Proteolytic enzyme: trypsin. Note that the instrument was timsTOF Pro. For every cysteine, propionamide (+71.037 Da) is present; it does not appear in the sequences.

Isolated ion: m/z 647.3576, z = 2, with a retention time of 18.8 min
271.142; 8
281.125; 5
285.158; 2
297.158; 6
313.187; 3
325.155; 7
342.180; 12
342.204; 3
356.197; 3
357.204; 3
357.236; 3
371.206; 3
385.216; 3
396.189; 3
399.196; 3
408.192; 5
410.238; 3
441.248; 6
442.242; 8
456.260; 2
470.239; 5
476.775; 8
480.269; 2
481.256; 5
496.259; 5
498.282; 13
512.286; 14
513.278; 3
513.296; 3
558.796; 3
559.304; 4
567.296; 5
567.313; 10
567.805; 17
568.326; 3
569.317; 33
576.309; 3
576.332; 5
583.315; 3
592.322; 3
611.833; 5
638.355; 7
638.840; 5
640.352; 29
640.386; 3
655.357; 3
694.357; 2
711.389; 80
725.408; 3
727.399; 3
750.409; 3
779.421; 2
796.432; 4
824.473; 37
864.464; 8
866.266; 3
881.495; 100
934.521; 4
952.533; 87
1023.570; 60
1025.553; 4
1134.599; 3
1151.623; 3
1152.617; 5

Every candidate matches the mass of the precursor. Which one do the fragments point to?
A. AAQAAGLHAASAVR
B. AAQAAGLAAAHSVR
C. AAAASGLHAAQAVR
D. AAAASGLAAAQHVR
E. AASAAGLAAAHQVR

B, peptide AAQAAGLAAAHSVR.

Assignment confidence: 0.99
Labelled peaks:
- y9, 881.495
- y10, 952.533
- y7, 711.389
- y11, 1023.570
- y8, 824.473
- y5, 569.317
- y6, 640.352
- y12-NH3²⁺, 567.805
- y11²⁺, 512.286
- y4, 498.282
- b4, 342.180
- y12-H2O²⁺, 567.313
- b3, 271.142
- y10²⁺, 476.775
- y9-NH3, 864.464
- a6, 442.242
- p-H2O²⁺, 638.355
- b4-NH3, 325.155
- y9²⁺, 441.248
- b6, 470.239
- p-NH3²⁺, 638.840
- y13²⁺, 611.833
- y4-NH3, 481.256
- y10-H2O, 934.521
- b10, 796.432
- b7, 583.315
- y12, 1151.623
- b9, 725.408
- y7²⁺, 356.197
- y12²⁺, 576.309
- y12-NH3, 1134.599
- int. AAGL, 313.187
- b5-NH3, 396.189
- y7-NH3, 694.357
- y4-H2O, 480.269